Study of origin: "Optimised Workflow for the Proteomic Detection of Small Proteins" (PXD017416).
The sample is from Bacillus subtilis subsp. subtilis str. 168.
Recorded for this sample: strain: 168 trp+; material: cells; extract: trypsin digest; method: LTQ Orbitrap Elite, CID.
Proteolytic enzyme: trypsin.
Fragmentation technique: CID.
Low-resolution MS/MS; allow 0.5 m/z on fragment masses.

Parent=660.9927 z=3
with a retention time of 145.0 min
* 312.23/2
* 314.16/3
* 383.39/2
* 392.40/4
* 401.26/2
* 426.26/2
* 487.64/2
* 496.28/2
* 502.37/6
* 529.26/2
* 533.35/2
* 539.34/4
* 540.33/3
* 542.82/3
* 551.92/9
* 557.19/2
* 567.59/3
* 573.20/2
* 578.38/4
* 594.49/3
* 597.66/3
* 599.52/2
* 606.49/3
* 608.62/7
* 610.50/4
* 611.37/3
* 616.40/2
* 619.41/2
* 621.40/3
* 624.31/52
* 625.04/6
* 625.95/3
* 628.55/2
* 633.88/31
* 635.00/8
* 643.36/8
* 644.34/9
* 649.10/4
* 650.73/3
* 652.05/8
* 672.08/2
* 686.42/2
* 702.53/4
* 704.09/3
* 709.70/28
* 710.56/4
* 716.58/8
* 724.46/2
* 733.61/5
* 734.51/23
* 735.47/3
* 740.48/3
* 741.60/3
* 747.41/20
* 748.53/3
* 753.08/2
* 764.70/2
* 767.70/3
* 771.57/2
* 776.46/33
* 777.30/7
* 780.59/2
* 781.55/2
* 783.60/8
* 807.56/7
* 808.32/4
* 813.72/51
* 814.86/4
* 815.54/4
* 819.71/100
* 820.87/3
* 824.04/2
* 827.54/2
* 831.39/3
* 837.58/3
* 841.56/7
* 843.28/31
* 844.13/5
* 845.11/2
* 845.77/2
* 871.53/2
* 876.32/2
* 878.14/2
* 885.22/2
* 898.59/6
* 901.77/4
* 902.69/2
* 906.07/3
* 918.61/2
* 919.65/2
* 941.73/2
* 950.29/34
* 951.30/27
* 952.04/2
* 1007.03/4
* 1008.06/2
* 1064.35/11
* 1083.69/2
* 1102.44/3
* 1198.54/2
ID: GLEFMGVYWDPALNNVR [0.90]
Mods: none
Calculated mass: 1979.9564 Da
Share of listed intensity explained: 16%
Backbone bonds with an ion: 8 of 16
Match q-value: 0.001
Protein match: Acetate kinase (ackA, P37877)
Protein positions: 344-360
Organism: Bacillus subtilis
Assignments: y4 502.37, b5 578.38, y10 2+ 624.31, y6 686.42, y12 2+ 702.53, b7 734.51, b7 13C 735.47, y7 783.60, y14 2+ 841.56, y8 898.59, y15 2+ 906.07